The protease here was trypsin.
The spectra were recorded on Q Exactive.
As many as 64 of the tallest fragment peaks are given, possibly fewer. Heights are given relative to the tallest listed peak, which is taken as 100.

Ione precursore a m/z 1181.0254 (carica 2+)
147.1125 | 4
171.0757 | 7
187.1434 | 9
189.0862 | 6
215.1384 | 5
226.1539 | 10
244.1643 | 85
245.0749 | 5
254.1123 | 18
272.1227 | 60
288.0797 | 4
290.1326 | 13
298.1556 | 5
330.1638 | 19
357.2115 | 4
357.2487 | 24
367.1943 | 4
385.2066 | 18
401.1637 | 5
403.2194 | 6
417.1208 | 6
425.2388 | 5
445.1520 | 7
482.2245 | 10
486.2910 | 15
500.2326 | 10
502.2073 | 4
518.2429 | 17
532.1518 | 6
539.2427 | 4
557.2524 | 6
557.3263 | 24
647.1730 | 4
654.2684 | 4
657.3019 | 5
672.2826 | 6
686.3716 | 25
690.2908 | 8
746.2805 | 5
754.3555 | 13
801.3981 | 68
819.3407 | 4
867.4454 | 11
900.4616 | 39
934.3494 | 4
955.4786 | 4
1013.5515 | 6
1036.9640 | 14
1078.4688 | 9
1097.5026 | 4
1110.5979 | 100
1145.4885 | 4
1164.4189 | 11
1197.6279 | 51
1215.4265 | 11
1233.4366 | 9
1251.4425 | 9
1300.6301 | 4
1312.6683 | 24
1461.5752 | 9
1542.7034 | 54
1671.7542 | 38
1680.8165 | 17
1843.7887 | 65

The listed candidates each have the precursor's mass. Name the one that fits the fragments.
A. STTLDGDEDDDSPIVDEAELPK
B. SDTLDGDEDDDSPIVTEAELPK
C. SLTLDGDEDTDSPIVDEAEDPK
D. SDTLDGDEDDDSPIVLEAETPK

(A)
Ion matches (b and y): 25 for A, 6 for B, 2 for C and 2 for D.

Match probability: 0.99
Fragment annotation: 147.1125 is y1, 171.0757 is b2-H2O, 187.1434 is int. TL-CO, 189.0862 is b2, 215.1384 is int. TL, 226.1539 is y2-H2O, 244.1643 is y2, 245.0749 is int. DE, 272.1227 is b3-H2O, 288.0797 is int. DGD, 290.1326 is b3, 330.1638 is int. TLD, 357.2487 is y3, 385.2066 is b4-H2O, 401.1637 is int. LDGD, 403.2194 is b4, 417.1208 is int. DGDE, 425.2388 is int. PIVD, 445.1520 is int. DEAE, 486.2910 is y4, 500.2326 is b5-H2O, 518.2429 is b5, 557.2524 is b6-H2O, 557.3263 is y5, 672.2826 is b7-H2O, 686.3716 is y6, 690.2908 is b7, 801.3981 is y7, 819.3407 is b8, 900.4616 is y8, 934.3494 is b9, 1013.5515 is y9, 1078.4688 is y20-NH3++, 1110.5979 is y10, 1164.4189 is b11, 1197.6279 is y11, 1233.4366 is b12-H2O, 1251.4425 is b12, 1312.6683 is y12, 1461.5752 is b14, 1542.7034 is y14, 1671.7542 is y15, 1843.7887 is y17